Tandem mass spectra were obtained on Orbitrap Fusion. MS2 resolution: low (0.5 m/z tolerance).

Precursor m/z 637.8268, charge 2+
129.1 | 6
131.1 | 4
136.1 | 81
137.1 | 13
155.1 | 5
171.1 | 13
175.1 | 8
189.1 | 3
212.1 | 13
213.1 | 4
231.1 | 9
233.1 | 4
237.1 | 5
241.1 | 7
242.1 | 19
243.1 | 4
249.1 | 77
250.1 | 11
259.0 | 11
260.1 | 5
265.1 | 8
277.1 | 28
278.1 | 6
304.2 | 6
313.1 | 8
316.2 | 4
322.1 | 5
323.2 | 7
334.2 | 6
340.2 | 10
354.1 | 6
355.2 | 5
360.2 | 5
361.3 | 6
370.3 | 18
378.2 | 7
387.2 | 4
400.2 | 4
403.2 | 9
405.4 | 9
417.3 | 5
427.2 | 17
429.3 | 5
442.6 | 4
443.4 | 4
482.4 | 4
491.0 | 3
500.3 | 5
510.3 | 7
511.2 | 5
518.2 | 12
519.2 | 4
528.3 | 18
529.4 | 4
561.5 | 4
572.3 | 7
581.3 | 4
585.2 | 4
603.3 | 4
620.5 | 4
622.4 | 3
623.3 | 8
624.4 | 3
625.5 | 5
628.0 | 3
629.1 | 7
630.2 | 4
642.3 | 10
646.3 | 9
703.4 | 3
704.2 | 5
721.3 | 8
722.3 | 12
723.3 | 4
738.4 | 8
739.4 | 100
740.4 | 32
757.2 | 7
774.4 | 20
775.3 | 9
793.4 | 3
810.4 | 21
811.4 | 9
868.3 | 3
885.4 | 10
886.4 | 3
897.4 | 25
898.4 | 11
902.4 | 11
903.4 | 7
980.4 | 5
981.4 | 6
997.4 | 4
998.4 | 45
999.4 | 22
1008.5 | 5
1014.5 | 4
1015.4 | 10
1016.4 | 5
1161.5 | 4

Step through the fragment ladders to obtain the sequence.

At charge 2+, a precursor m/z of 637.8268 gives a neutral mass of 1273.639 Da.

y series read C-terminus first; origin at water plus a proton (19.018):
y ion 155.1: +136.1 = residues left unassigned
y ion 212.1: +57.0 = G
y ion 340.2: +128.1 = K/Q
y ion 427.2: +87.0 = S
y ion 528.3: +101.1 = T
y ion 642.3: +114.0 = N
y ion 739.4: +97.1 = P
y ion 810.4: +71.0 = A
y ion 897.4: +87.0 = S
y ion 998.4: +101.0 = T
y ion 1161.5: +163.1 = Y
Last y -> MH+ (whole peptide): 113.1 = L/I

b series from the N-terminal end, starting value H+ (1.007):
b2 277.1: +276.1 = a gap that could be E + F, or E + M(+15.99), or L/I + Y
b3 378.2: +101.1 = T

So far the sequence reads LYTSAPNTS(K/Q)G[136.1], with masses in place of the unread parts. L is written for L/I.

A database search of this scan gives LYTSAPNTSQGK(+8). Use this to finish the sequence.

K(+8) accounts for the 136.1 gap (calc. 136.109).
Peptide mass: 1273.639 Da (calculated).

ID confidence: confident, 99%
Marked peaks:
155.1: y(1)
212.1: y(2)
340.2: y(3)
427.2: y(4)
528.3: y(5)
642.3: y(6)
739.4: y(7)
370.3: y(7)^2
810.4: y(8)
897.4: y(9)
998.4: y(10)
1161.5: y(11)
581.3: y(11)^2
277.1: b(2)
378.2: b(3)
323.2: y(3)-17
510.3: y(5)-18
721.3: y(7)-18
722.3: y(7)-17
793.4: y(8)-17
980.4: y(10)-18
259.0: b(2)-18
360.2: b(3)-18
518.2: b(5)-18
249.1: a(2)
136.1: imm. Y
519.2: b(5)-18 M+1
529.4: y(5) M+1
723.3: y(7)-17 M+1
740.4: y(7) M+1
811.4: y(8) M+1
898.4: y(9) M+1
999.4: y(10) M+1